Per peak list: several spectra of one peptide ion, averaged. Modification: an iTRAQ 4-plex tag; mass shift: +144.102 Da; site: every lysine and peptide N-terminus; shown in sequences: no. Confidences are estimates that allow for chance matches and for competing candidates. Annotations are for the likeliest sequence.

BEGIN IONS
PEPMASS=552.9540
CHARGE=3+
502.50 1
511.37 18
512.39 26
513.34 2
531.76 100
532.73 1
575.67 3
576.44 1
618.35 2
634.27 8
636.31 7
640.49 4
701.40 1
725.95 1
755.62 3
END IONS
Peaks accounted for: 511.37 [b6 2+]; 512.39 [y6 2+]; 575.67 [b7 2+]; 634.27 [b4]; 636.31 [y4]; 640.49 [b8 2+]
Plausible peptides:
#1 IM[Oxidation]NDKDEESK - 90%
Modifications: oxidation on M2; Intensity explained: 37%; Protein match: Elongation factor Tu, chloroplastic (TUFA, P17745)

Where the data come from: The sample was obtained from Arabidopsis thaliana. Fragmentation | CID. Low-resolution MS/MS; allow 0.5 m/z on fragment masses.